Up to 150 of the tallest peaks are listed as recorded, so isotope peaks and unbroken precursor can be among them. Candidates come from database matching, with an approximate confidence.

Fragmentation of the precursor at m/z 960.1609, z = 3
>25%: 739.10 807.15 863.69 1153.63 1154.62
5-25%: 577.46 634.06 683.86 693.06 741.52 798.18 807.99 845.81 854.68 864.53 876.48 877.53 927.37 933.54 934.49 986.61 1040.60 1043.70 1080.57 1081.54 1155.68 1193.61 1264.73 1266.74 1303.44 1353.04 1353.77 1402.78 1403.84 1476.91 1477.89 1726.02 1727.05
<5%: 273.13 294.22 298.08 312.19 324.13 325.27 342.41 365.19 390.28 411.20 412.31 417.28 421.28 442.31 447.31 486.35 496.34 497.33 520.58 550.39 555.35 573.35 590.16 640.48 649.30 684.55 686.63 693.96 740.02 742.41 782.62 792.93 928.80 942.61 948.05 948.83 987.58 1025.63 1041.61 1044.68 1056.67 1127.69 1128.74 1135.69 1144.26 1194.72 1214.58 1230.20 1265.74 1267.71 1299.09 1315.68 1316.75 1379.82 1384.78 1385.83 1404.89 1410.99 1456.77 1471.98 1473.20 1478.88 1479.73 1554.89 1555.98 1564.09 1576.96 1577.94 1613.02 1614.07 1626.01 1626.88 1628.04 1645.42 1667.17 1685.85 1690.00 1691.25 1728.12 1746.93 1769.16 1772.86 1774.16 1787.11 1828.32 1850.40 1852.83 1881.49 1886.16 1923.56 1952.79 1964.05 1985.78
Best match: (+57.02)-VIFHPEFLSSTSPLLPVDYEEFVR (confidence 0.55); or VIFH(+57.02)PEFLSSTSPLLPVDYEEFVR (confidence 0.15); or other (confidence 0.30)
The doubt is over which residue is modified.
Measured neutral mass: 2877.461 Da
Ions assigned (best match):
  550.39 y4+
  1056.67 y8+
  1153.63 y9+
  577.46 y9++
  1266.74 y10+
  634.06 y10++
  1476.91 y12+
  739.10 y12++
  782.62 y13++
  876.48 y15++
  1040.60 b8+
  1127.69 b9+
  1214.58 b10+
  1315.68 b11+
  1402.78 b12+
  1613.02 b14+
  807.15 b14++
  1726.02 b15+
  863.69 b15++
  1303.44 b22++
  1384.78 b12-H2O+
  693.06 b12-H2O++
  741.52 b13-H2O++
  798.18 b14-H2O++
  854.68 b15-H2O++
  1353.04 b23++ or y23-H2O++
  1041.61 b8+ iso1
  1154.62 y9+ iso1
  1267.71 y10+ iso1
  1316.75 b11+ iso1
  1385.83 b12-H2O+ iso1
  1403.84 b12+ iso1
  1477.89 y12+ iso1
  1614.07 b14+ iso1
  1727.05 b15+ iso1

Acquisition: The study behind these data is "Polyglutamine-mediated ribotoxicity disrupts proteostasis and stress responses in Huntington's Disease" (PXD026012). The study covers Homo sapiens and Mus musculus. Experimental condition: method: CID, ion trap MS/MS peak list (MaxQuant). Proteolysis: trypsin. Fragment masses are of low resolution, good to about 0.5 m/z.